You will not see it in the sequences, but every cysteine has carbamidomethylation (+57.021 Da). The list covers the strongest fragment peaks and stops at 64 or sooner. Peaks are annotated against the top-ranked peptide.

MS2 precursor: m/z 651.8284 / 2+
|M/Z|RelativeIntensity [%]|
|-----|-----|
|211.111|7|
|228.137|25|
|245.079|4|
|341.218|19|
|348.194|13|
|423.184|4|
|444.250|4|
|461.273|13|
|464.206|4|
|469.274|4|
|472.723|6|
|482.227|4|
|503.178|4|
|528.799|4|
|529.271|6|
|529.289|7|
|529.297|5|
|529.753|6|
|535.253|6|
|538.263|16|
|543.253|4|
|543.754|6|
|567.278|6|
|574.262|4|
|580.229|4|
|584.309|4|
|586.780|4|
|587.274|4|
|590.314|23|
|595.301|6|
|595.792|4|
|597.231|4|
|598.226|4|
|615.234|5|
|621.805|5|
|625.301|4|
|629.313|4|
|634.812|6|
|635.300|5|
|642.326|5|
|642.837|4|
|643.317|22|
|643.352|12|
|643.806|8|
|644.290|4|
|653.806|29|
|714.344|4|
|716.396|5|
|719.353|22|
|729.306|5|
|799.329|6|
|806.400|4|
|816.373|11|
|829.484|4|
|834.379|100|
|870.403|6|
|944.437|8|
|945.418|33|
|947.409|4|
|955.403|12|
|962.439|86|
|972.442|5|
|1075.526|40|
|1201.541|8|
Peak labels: b2-NH3+ = 211.111, b2+ = 228.137, internal DE = 245.079, b3+ = 341.218, y3+ = 348.194, y4-NH3+ = 444.250, y4+ = 461.273, b4+ = 469.274, y8-H2O++ = 472.723, y9-H2O++ = 529.271, y9-NH3++ = 529.753, y9++ = 538.263, b5-NH3+ = 567.278, b5+ = 584.309, y10-NH3++ = 586.780, y5+ = 590.314, prec-H2O++ = 642.837, prec-NH3++ = 643.317, y6+ = 719.353, y7-H2O+ = 816.373, y7+ = 834.379, y8-H2O+ = 944.437, y8-NH3+ = 945.418, y8+ = 962.439, y9+ = 1075.526
Assignment: LNIQDEELNSK
Match confidence: 99%
Not ruled out: none in contention
Mods: none
Precursor mass error: -3.1 ppm
Precursor neutral mass: 1301.642 Da
Stretches of unproven order: L1-N2, N9-K11

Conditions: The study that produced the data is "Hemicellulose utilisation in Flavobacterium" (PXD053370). The analysed material came from Flavobacterium sp. F52. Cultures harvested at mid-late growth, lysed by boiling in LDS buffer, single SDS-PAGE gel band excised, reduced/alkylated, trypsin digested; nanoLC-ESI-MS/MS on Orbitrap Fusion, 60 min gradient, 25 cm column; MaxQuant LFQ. The sample: strain: DSM2064 (UW101); material: whole cells; medium: minimal A medium with xyloglucan. For digestion, trypsin was used. The experiment used Orbitrap Fusion as its mass spectrometer.